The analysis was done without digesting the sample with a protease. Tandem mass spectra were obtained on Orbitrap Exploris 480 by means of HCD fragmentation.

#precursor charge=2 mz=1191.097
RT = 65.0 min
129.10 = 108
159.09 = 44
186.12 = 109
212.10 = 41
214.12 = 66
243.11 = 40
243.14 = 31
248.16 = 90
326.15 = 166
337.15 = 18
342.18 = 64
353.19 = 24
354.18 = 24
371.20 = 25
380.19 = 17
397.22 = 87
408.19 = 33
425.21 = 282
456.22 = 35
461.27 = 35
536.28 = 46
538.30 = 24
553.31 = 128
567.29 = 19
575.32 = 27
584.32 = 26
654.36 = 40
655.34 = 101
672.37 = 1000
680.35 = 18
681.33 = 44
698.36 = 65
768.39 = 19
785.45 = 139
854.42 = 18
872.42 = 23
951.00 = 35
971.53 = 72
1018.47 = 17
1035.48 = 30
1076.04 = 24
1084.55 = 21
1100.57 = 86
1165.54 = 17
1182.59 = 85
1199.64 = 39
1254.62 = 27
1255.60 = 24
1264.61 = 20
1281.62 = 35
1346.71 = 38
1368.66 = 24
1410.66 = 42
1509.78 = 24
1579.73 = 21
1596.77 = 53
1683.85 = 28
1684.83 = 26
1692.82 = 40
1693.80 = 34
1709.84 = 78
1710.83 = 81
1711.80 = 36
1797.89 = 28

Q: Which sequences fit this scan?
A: NVQNKNSSYFVEWIPNNVKT (prob. 0.99)

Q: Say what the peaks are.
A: 248.16 -> y2 +KT | 461.27 -> y4 +NV | 575.32 -> y5 +N | 672.37 -> y6 +P | 785.45 -> y7 +I | 971.53 -> y8 +W | 1100.57 -> y9 +E | 1199.64 -> y10 +V | 1346.71 -> y11 +F | 1509.78 -> y12 +Y | 1683.85 -> y14 +SS | 1797.89 -> y15 +N | 214.12 -> b2 +NV | 342.18 -> b3 +Q | 456.22 -> b4 +N | 584.32 -> b5 +K | 698.36 -> b6 +N | 872.42 -> b8 +SS | 1035.48 -> b9 +Y | 1281.62 -> b11 +FV | 1410.66 -> b12 +E | 1709.84 -> b14 +WI | 654.36 -> y6-H2O | 655.34 -> y6-NH3 | 1076.04 -> y18-NH3++ | 567.29 -> b5-NH3 | 680.35 -> b6-H2O | 681.33 -> b6-NH3 | 854.42 -> b8-H2O | 1165.54 -> b10-NH3 | 1264.61 -> b11-NH3 | 1579.73 -> b13-NH3 | 1692.82 -> b14-NH3 | 186.12 -> a2 | 1182.59 -> parent-NH3++ | 212.10 -> internal PN | 243.11 -> internal QN | 243.14 -> internal NK | 326.15 -> internal PNN | 371.20 -> internal QNK | 425.21 -> internal PNNV | 553.31 -> internal PNNVK | 159.09 -> W immonium

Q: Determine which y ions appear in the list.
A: y2, y4, y5, y6, y7, y8, y9, y10, y11, y12, y14 and y15.

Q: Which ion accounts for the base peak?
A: That peak, m/z 672.37, is y6: the last 6 residues (PNNVKT), charge 1+.

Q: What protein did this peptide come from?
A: Tubulin beta-4B chain (TUBB4B, P68371, Homo sapiens), residues 332 to 351; the same sequence is also encoded elsewhere (other genes: 3).